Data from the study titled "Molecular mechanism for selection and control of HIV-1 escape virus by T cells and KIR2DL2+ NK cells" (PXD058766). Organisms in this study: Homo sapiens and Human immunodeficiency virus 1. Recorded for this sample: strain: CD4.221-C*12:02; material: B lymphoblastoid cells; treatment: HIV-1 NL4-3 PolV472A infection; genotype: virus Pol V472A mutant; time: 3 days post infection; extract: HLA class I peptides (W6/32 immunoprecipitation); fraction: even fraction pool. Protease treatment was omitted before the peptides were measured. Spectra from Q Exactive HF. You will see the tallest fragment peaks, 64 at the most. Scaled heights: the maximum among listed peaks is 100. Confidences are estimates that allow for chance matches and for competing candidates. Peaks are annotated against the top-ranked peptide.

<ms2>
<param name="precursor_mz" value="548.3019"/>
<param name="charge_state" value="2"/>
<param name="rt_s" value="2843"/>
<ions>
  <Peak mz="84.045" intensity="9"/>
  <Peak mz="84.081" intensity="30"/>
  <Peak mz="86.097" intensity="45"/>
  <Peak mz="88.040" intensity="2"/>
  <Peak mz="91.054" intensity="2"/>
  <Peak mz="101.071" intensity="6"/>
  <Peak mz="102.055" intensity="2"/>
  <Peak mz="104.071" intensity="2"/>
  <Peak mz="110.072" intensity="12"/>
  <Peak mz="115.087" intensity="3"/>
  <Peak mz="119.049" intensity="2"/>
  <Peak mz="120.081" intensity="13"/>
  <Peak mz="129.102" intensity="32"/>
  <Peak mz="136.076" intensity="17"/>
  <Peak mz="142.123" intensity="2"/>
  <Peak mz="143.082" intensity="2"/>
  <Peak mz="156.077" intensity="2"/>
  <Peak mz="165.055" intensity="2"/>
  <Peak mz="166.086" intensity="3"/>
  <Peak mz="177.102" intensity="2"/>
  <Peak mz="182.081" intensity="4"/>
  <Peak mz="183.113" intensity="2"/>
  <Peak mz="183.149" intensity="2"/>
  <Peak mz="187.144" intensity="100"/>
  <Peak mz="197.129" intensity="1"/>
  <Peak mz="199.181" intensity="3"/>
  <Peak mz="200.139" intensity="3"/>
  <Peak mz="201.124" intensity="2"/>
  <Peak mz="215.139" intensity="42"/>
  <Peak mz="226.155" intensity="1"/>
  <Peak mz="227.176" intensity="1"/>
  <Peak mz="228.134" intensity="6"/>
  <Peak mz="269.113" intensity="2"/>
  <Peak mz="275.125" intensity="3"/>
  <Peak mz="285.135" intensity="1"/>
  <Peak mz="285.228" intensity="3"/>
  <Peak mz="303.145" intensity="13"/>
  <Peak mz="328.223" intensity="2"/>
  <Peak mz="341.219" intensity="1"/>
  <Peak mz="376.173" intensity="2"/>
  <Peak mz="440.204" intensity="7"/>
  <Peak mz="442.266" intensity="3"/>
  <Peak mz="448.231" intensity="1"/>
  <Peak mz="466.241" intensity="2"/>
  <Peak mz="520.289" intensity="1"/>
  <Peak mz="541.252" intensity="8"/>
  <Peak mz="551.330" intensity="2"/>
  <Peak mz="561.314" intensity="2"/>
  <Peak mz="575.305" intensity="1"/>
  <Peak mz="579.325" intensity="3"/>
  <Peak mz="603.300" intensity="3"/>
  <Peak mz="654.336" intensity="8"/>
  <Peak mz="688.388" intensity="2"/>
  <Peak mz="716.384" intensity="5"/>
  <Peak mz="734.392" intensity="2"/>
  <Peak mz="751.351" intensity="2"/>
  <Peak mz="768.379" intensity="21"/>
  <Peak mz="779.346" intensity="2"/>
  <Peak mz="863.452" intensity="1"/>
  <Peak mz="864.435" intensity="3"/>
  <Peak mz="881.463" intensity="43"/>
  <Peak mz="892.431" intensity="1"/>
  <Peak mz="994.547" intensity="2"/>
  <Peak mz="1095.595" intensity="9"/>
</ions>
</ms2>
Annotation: y1 +F (166.086); y2 +H (303.145); y3 +H (440.204); y4 +T (541.252); y5 +L (654.336); y6 +N (768.379); y7 +I (881.463); y8 +I (994.547); b2 +TI (215.139); b3 +I (328.223); b4 +N (442.266); y2-H2O (285.135); y6-NH3 (751.351); y7-H2O (863.452); y7-NH3 (864.435); b2-H2O (197.129); a2 (187.144); parent (1095.595); internal II-CO (199.181); internal IN-CO (200.139); internal II (227.176); internal IN (228.134); internal HH (275.125); internal IIN (341.219); internal THH (376.173); internal NLTH (466.241); L/I immonium (86.097); H immonium (110.072); F immonium (120.081)
Suggested sequence: TIINLTHHF
Probability correct: 0.99
Calculated mass: 1094.5873 Da | Share of listed intensity explained: 69% | Protein: EPM2A-interacting protein 1 (EPM2AIP1, Q7L775) | Protein positions: 210-218